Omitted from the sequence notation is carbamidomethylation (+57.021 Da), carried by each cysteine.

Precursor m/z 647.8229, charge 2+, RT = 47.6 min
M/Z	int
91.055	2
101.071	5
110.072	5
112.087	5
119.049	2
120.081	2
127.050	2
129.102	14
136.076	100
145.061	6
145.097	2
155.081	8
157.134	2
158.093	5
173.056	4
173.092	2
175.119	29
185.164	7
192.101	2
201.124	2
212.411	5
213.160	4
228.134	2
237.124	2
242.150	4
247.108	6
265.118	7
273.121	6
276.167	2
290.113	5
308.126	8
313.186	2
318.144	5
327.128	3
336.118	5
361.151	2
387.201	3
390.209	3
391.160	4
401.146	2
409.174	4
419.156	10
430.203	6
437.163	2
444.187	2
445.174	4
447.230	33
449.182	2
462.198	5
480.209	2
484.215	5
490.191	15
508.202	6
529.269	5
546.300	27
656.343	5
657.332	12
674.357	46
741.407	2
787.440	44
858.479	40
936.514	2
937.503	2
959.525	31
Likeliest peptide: N[+0.9840]GYTAIQVGGGTR
Confidence in the match: 99%
Next best: none in contention
Molecular formula: C54H87N17O20
Calculated mass: 1293.6313 Da
Matched intensity: 84%
Precursor neutral mass: 1293.631 Da
Stretches of unproven order: N1-G2
Fragment ions:
175.119  y1
276.167  y2
390.209  y4
447.230  y5
546.300  y6
674.357  y7
787.440  y8
858.479  y9
959.525  y10
173.056  b2
336.118  b3
437.163  b4
508.202  b5
158.093  y1-NH3
430.203  y5-NH3
529.269  y6-NH3
656.343  y7-H2O
657.332  y7-NH3
419.156  b4-H2O
490.191  b5-H2O
145.061  a2
308.126  a3
409.174  a4
480.209  a5
145.097  int TA-CO
155.081  int TA-H2O
173.092  int TA
228.134  int QV
237.124  int YT-CO
242.150  int IQ
247.108  int YT-H2O
265.118  int YT
273.121  int GGGT
313.186  int AIQ
101.071  immonium Q
112.087  immonium R-NH3
136.076  immonium Y

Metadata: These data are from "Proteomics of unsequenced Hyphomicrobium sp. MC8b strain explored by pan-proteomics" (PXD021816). The analysed material came from Hyphomicrobium sp. MC8b. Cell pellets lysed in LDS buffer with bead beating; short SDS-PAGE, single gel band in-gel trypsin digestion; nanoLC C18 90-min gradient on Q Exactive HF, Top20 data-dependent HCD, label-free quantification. Conditions of this sample: strain: MC8b; material: cells; medium: mineral minimal medium; time: exponential phase; genome: PRJEB40967. Digest: trypsin. Tandem mass spectra were obtained on Q Exactive HF.